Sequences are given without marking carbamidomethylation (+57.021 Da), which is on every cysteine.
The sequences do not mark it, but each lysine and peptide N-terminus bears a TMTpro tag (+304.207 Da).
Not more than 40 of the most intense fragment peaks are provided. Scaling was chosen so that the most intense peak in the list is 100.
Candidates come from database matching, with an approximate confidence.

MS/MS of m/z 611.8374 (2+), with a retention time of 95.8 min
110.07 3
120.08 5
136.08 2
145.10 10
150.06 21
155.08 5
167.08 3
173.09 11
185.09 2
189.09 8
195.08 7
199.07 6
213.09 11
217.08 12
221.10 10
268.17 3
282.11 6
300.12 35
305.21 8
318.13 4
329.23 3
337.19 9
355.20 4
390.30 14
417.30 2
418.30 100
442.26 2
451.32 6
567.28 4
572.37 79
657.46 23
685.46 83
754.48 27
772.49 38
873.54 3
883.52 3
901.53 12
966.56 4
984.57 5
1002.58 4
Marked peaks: 418.30 b1; 685.46 b4; 572.37 b3; 772.49 b5; 300.12 SET-H2O internal; 754.48 b5-H2O; 657.46 a4; 150.06 y1; 390.30 a1; 901.53 b6; 217.08 SE internal; 173.09 TA internal; 221.10 y2; 145.10 TA-CO internal; 189.09 SE-CO internal; 305.21 whole tag; 199.07 SE-H2O internal; 984.57 b7-H2O; 155.08 PG internal; 318.13 SET internal; 1002.58 b7; 355.20 PGIS internal; 268.17 PGI internal; 883.52 b6-H2O; 873.54 a6
Suggested sequence: LPGISETAM, firm
Modifications: only the fixed ones
Theoretical neutral mass: 1221.6600 Da
Error: +0.2 ppm
Matched intensity: 88%
Bonds covered: 7 of 8
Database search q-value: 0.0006
From protein: Succinate dehydrogenase [ubiquinone] flavoprotein subunit, mitochondrial (Sdha, Q920L2)
Taxon: Rattus norvegicus
Measured neutral mass: 1221.660 Da
Specificity: one end was not made by the enzyme
Residues whose order the peaks leave open: P2-G3

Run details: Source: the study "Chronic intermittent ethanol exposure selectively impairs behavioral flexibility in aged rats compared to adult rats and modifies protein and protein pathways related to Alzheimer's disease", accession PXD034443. Species of origin: Rattus norvegicus. The digesting enzyme was trypsin. The instrument used was Q Exactive HF.